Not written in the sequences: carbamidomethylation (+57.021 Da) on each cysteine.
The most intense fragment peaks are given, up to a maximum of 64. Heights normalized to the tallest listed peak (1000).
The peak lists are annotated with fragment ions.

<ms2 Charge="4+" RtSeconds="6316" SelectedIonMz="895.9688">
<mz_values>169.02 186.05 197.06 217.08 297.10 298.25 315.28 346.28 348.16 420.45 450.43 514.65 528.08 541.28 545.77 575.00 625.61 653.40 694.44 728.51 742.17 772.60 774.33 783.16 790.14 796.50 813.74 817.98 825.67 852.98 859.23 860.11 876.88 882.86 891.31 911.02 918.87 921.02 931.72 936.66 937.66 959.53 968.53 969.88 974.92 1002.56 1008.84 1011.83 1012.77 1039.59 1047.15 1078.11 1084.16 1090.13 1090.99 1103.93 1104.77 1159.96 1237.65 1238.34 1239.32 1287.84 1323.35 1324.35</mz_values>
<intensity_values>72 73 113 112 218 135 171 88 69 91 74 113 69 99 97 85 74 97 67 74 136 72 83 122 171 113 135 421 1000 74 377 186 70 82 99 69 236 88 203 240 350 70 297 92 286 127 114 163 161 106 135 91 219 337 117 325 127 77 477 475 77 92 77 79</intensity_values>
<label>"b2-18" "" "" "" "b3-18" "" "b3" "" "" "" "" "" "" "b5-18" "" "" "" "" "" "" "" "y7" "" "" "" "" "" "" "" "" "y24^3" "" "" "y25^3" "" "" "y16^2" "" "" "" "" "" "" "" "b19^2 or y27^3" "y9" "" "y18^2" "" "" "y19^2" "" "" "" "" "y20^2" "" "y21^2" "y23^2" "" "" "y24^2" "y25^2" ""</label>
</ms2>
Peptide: EGQPFTLYATPGILASVSDNRVFDVMAAEVVKR, probability 90%
Modified residues: none | Monoisotopic mass: 3579.8396 Da | Precursor mass error: +1.8 ppm | Intensity explained: 30% | Cleavages seen: 11 of 32 | Source protein: Coenzyme PQQ synthesis protein B (pqqB, A9W3R2)

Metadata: Sample: Methylorubrum extorquens PA1. Conditions of this sample: strain: PA1; material: bacterial cells. The enzyme used for digestion was trypsin. Run on Orbitrap Fusion, fragmented with HCD. MS2 resolution: low (0.5 m/z tolerance).